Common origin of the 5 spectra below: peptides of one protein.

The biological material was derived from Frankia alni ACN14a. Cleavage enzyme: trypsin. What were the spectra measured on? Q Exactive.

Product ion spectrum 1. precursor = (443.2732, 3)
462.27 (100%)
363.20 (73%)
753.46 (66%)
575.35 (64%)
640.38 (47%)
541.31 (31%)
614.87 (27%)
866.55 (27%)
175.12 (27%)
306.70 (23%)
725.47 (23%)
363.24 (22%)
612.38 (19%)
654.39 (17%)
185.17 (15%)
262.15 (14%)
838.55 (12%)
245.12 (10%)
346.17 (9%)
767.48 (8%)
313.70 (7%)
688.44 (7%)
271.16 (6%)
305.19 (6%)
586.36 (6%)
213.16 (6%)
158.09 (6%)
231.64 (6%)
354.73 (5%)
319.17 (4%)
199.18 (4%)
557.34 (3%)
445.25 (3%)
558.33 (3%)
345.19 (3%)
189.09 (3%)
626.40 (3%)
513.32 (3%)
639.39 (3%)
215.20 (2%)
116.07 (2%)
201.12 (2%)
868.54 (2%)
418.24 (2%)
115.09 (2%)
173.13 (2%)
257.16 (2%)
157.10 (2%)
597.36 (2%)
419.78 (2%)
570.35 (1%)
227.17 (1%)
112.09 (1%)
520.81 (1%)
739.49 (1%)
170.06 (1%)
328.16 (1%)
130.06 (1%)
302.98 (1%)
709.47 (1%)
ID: VGLRDVLLVTSR (prob. 99%)
Ion assignments: {"175.12": "y1", "262.15": "y2", "363.20": "y3", "462.27": "y4", "231.64": "y4^2", "575.35": "y5", "688.44": "y6", "586.36": "y10^2", "614.87": "y11^2", "157.10": "b2", "541.31": "b5", "271.16": "b5^2", "640.38": "b6", "753.46": "b7", "866.55": "b8", "158.09": "y1-NH3", "245.12": "y2-NH3", "345.19": "y3-H2O", "346.17": "y3-NH3", "557.34": "y5-H2O", "558.33": "y5-NH3", "520.81": "y9-H2O^2", "513.32": "a5", "612.38": "a6", "725.47": "a7", "838.55": "a8", "173.13": "internal VT-CO", "185.17": "internal VL-CO", "189.09": "internal TS", "199.18": "internal LL-CO", "201.12": "internal VT", "213.16": "internal VL", "227.17": "internal LL", "112.09": "imm R-NH3"}

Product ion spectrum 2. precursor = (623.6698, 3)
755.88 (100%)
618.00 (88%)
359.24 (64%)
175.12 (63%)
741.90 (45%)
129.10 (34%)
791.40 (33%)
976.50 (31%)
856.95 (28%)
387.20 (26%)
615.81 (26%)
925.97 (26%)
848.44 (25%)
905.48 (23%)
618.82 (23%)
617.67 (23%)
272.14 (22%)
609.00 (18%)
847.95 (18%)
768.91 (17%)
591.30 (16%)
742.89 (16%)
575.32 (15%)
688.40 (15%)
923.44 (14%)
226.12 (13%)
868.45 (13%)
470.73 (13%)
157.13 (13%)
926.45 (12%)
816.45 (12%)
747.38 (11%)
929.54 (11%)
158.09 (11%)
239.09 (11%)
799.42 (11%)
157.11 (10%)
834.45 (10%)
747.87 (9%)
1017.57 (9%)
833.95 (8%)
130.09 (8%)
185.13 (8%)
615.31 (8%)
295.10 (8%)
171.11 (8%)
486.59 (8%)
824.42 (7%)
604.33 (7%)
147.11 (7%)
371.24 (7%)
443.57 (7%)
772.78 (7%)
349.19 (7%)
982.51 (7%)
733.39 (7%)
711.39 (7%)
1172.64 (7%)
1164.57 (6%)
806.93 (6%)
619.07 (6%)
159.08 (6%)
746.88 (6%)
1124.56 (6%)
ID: RTEPGRGGEIQITDALR (prob. 99%)
Ion assignments: {"175.12": "y1", "359.24": "y3", "575.32": "y5", "688.40": "y6", "816.45": "y7", "929.54": "y8", "1172.64": "y11", "741.90": "y14^2", "856.95": "y16^2", "387.20": "b3", "349.19": "b6^2", "470.73": "b9^2", "591.30": "b11^2", "755.88": "b14^2", "791.40": "b15^2", "847.95": "b16^2", "157.11": "y1-H2O", "158.09": "y1-NH3", "799.42": "y7-NH3", "733.39": "y14-NH3^2", "848.44": "y16-NH3^2", "923.44": "b9-NH3", "1164.57": "b11-NH3", "746.88": "b14-H2O^2", "617.67": "parent-H2O^3", "618.00": "parent-NH3^3", "157.13": "internal AL-CO", "185.13": "internal AL"}

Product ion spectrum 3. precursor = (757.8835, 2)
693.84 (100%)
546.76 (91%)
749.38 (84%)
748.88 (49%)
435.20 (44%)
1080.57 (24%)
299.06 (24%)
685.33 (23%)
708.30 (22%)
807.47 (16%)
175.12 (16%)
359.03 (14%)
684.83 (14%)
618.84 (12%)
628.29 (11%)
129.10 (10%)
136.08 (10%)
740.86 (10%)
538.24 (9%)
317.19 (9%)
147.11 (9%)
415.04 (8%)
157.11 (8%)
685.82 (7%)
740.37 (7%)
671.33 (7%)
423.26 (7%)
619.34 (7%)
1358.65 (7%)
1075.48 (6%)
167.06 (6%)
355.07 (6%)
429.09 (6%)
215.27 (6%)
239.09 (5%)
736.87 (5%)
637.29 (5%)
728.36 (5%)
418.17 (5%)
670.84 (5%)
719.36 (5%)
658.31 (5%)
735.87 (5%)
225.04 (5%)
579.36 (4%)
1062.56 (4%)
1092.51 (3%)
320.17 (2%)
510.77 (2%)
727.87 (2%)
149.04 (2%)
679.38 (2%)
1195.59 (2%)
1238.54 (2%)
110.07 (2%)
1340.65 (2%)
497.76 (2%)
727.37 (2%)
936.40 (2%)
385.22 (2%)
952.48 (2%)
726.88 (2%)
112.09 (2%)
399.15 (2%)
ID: RYDTGDRIDYLK (prob. 99%)
Ion assignments: {"147.11": "y1", "423.26": "y3", "807.47": "y6", "1080.57": "y9", "1195.59": "y10", "1358.65": "y11", "320.17": "b2", "435.20": "b3", "708.30": "b6", "1092.51": "b9", "546.76": "b9^2", "628.29": "b10^2", "684.83": "b11^2", "129.10": "y1-H2O", "1062.56": "y9-H2O", "1340.65": "y11-H2O", "418.17": "b3-NH3", "1075.48": "b9-NH3", "538.24": "b9-NH3^2", "1238.54": "b10-NH3", "748.88": "parent-H2O^2", "749.38": "parent-NH3^2", "385.22": "internal DRI", "112.09": "imm R-NH3", "136.08": "imm Y"}

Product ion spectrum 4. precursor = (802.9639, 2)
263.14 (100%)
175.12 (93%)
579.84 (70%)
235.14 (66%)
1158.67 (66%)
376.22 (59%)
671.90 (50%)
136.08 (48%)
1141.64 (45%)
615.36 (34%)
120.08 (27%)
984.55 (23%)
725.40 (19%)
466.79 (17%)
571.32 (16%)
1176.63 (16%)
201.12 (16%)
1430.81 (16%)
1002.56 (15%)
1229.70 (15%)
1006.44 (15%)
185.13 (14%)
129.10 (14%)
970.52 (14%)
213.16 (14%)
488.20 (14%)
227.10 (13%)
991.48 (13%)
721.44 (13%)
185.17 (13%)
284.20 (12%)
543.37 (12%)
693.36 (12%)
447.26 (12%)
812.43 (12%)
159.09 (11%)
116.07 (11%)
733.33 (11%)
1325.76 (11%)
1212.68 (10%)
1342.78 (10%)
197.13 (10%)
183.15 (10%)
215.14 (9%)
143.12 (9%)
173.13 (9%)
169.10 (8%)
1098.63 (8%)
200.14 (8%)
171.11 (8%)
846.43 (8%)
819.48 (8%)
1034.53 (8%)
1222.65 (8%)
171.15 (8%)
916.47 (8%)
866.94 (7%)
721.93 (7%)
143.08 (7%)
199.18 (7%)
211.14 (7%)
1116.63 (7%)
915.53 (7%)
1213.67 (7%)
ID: YVLAPEIFEVLRR (prob. 99%)
Ion assignments: {"175.12": "y1", "543.37": "y4", "819.48": "y6", "466.79": "y7^2", "1158.67": "y9", "579.84": "y9^2", "1229.70": "y10", "615.36": "y10^2", "1342.78": "y11", "671.90": "y11^2", "263.14": "b2", "376.22": "b3", "447.26": "b4", "1430.81": "b12", "1141.64": "y9-NH3", "571.32": "y9-NH3^2", "1212.68": "y10-NH3", "1325.76": "y11-NH3", "235.14": "a2", "169.10": "internal AP", "185.13": "internal LA", "185.17": "internal VL-CO", "213.16": "internal VL", "227.10": "internal PE", "284.20": "internal VLA", "120.08": "imm F", "136.08": "imm Y"}

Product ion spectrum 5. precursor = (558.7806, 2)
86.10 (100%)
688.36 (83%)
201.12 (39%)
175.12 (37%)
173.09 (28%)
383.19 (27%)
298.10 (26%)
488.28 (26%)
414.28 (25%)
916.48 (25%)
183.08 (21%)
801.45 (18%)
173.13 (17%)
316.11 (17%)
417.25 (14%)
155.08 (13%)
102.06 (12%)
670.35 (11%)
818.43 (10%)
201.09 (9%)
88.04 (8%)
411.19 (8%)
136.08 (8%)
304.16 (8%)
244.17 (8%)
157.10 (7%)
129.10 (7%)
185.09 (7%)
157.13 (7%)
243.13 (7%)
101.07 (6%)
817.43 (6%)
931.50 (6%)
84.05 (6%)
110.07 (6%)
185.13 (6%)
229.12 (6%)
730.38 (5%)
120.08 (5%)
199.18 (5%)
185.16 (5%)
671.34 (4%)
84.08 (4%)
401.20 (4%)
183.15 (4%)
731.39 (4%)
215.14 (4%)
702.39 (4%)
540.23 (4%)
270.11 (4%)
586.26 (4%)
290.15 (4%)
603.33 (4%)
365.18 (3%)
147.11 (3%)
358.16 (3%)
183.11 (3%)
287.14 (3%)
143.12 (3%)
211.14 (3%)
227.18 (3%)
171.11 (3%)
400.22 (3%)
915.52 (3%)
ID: EADIEAALER (prob. 99%)
Ion assignments: {"175.12": "y1", "304.16": "y2", "417.25": "y3", "488.28": "y4", "688.36": "y6", "801.45": "y7", "916.48": "y8", "201.09": "b2", "316.11": "b3", "287.14": "y2-NH3", "400.22": "y3-NH3", "670.35": "y6-H2O", "183.08": "b2-H2O", "298.10": "b3-H2O", "411.19": "b4-H2O", "540.23": "b5-H2O", "102.06": "a1", "173.09": "a2", "157.13": "internal AL-CO", "185.13": "internal AL", "201.12": "internal DI-CO", "215.14": "internal IE-CO", "229.12": "internal DI", "243.13": "internal IE", "358.16": "internal DIE", "84.05": "imm E-H2O", "86.10": "imm L/I", "88.04": "imm D"}

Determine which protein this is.
UTP--glucose-1-phosphate uridylyltransferase (galU, Q0RC10).

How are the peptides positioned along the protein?
VGLRDVLLVTSR (47-58), EADIEAALER (70-79), YVLAPEIFEVLRR (212-224), RTEPGRGGEIQITDALR (224-240), RYDTGDRIDYLK (265-276).

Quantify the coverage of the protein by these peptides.
63 of 310 residues covered (20%).